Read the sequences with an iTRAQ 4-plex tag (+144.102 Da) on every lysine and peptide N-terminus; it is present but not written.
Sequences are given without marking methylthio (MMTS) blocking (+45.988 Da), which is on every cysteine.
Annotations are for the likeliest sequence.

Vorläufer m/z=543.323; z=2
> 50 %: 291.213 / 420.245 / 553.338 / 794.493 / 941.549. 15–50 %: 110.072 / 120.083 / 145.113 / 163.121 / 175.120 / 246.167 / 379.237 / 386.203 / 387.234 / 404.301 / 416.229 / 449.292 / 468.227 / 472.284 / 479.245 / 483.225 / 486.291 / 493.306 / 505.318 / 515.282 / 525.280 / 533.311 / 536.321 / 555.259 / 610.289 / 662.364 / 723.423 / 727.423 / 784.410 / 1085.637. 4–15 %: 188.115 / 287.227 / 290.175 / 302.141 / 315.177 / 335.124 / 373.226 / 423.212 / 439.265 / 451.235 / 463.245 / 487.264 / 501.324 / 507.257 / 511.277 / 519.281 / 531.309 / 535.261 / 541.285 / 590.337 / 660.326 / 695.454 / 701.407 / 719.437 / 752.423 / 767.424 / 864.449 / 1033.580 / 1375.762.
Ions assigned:
175.120 y1
553.338 y5
794.493 y8
420.245 b3
533.311 b4
727.423 b6
439.265 y4-NH3
536.321 y5-NH3
379.237 PPLA internal
120.083 imm F
Top hit: FAGLPPLAR
Estimated confidence: fairly confident, 95%
Backbone bonds with an ion: 5 of 8; Protein: BolA family transcriptional regulator (DN052_04335, A0A2W1KSH2); Location: 49-57; Species: Acidithiobacillus ferrooxidans; Precursor neutral mass: 1084.631 Da; Order taken from the database: A2-G3, L7-A8

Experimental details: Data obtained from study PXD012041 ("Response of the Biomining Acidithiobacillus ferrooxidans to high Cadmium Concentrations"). Material from Acidithiobacillus ferrooxidans ATCC 53993 was analysed. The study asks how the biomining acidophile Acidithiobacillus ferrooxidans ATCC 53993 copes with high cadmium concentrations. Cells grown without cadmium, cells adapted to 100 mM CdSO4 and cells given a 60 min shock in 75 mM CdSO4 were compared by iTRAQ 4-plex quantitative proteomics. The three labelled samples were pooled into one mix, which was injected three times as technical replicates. Experimental condition: strain: ATCC 53993; material: cells; itraq mix: control (114), adapted to 100 mM CdSO4 (115), 60 min shock in 75 mM CdSO4 (116). The proteins had been digested by trypsin. Tandem mass spectra were obtained on TripleTOF 5600.